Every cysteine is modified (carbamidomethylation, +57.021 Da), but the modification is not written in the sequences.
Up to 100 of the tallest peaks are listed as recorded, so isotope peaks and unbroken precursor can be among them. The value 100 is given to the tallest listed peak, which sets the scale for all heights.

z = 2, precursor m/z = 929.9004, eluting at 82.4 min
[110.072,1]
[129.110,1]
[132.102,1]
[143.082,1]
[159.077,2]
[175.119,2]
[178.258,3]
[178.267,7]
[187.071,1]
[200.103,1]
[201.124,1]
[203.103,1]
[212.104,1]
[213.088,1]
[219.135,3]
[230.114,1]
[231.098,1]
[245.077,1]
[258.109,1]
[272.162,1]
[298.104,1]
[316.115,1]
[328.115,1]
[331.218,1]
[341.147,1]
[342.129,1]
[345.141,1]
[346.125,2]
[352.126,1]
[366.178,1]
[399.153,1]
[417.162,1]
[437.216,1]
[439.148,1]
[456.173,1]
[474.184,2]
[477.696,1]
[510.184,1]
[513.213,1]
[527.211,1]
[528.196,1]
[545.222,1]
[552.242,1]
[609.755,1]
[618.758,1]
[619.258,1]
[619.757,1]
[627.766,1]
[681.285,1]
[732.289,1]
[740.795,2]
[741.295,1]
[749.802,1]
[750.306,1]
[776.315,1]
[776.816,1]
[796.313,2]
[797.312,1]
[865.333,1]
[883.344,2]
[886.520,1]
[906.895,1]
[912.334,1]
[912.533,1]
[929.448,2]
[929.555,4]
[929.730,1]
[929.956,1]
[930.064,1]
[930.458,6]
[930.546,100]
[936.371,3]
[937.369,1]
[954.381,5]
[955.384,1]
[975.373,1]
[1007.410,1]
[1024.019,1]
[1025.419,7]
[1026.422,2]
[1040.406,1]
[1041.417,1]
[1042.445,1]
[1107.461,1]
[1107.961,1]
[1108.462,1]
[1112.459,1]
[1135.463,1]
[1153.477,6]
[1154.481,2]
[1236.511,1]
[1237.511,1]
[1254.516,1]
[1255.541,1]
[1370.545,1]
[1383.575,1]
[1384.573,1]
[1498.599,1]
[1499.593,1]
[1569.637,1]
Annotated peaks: {"132.10": "y1 +L", "219.14": "y2 +S", "366.18": "b3 +LDH", "437.22": "b4 +A", "552.24": "b5 +D", "681.29": "b6 +E", "796.31": "b7 +D", "883.34": "b8 +S", "954.38": "b9 +A", "477.70": "b9 2+", "1025.42": "b10 +A", "513.21": "b10 2+", "1153.48": "b11 +Q", "1254.52": "b12 +T", "627.77": "b12 2+", "1383.58": "b13 +E", "1498.60": "b14 +D", "749.80": "b14 2+", "1569.64": "b15 +A", "272.16": "y3-H2O", "865.33": "b8-H2O", "936.37": "b9-H2O", "1007.41": "b10-H2O", "1135.46": "b11-H2O", "1236.51": "b12-H2O", "618.76": "b12-H2O 2+", "740.80": "b14-H2O 2+", "776.32": "b15-H2O 2+", "201.12": "a2", "143.08": "internal-AA", "159.08": "internal-SA", "187.07": "internal-AD", "200.10": "internal-AQ", "203.10": "internal-TE-CO", "212.10": "internal-QT-H2O", "213.09": "internal-TE-H2O", "230.11": "internal-QT", "231.10": "internal-TE", "245.08": "internal-DE", "258.11": "internal-DAA", "298.10": "internal-ADE-H2O", "316.12": "internal-ADE", "328.12": "internal-TED-H2O", "345.14": "internal-DSAA", "346.13": "internal-TED", "417.16": "internal-TEDA", "474.18": "internal-QTED", "110.07": "imm(H)", "619.26": "b12-H2O 2+ M+1", "619.76": "b12-H2O 2+ M+2", "741.30": "b14-H2O 2+ M+1", "750.31": "b14 2+ M+1", "776.82": "b15-H2O 2+ M+1", "797.31": "b7 M+1", "937.37": "b9-H2O M+1", "955.38": "b9 M+1", "1026.42": "b10 M+1", "1154.48": "b11 M+1", "1237.51": "b12-H2O M+1", "1384.57": "b13 M+1", "1499.59": "b14 M+1"}
First choice: LDHADEDSAAQTEDAASL - 0.99
Modifications: none | Intensity explained: 35% | Bond coverage: 15 of 17 | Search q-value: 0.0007 | Taxon: Rhizobium etli | Precursor neutral mass: 1857.786 Da | Residues whose order the peaks leave open: L1-H3

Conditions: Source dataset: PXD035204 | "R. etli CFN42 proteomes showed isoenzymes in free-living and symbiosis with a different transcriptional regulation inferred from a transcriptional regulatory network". Sample: Rhizobium etli CFN 42. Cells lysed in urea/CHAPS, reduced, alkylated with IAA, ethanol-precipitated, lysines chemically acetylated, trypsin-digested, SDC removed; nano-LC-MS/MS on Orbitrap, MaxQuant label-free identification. The sample: strain: CFN42; material: free-living cells; setting: free-living culture; time: 6 h growth; medium: minimal medium with ammonium chloride and succinate. Enzyme: trypsin. Spectra from LTQ, fragmentation method HCD.